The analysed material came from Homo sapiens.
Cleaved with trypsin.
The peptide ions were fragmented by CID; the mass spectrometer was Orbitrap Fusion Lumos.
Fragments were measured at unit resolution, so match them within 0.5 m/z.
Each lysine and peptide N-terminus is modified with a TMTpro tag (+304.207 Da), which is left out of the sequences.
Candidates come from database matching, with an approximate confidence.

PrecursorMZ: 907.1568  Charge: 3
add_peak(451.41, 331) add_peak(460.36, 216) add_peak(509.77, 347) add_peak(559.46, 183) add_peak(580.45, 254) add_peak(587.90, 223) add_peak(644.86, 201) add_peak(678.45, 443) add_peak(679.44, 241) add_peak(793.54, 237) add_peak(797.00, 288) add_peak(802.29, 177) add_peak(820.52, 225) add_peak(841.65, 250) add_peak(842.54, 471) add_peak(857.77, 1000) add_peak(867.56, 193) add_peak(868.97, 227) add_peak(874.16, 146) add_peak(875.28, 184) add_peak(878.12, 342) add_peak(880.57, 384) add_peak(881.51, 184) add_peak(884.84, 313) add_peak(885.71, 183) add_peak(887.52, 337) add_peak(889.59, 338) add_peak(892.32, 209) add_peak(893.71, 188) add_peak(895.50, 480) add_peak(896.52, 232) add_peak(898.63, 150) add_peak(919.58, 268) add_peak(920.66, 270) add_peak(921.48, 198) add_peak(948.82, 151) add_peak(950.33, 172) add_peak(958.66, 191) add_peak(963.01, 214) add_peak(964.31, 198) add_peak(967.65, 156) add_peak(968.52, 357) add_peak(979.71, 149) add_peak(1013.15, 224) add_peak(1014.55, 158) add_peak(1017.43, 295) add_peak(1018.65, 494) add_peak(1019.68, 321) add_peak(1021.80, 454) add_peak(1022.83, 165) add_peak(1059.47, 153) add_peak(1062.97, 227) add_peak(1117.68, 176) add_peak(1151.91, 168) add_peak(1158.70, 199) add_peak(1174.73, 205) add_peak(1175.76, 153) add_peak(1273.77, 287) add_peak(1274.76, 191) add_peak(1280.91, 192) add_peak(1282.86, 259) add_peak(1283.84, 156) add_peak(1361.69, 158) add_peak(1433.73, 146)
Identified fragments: 678.45 is y6, 793.54 is y7 +N[+0.9840], 880.57 is y8 +S, 1017.43 is y9 +H, 1361.69 is y13, 802.29 is y16^2 +GIA, 1151.91 is y23^2, 820.52 is b5, 919.58 is b6 +V, 1018.65 is b7 +V, 1117.68 is b8 +V, 1174.73 is b9 +G, 920.66 is b16^2, 964.31 is b17^2 +S, 1021.80 is b18^2 +N[+0.9840], 679.44 is y6+i, 881.51 is y8+i, 1019.68 is b7+i, 1175.76 is b9+i
Rank 1: ITEGDVVVGIASSGLHSN[+0.9840]GFSLVR
Confidence: 98%
Modified residues: deamidation on N18 | Precursor mass error: -1.0 ppm | Matched intensity: 31% | Cleavages seen: 11 of 23 | Source protein: Trifunctional purine biosynthetic protein adenosine-3 (GART, P22102) | Organism: Homo sapiens | Observed mass: 2718.449 Da | Residues whose order the peaks leave open: T2-D5, I10-A11, S12-L15, G19-R24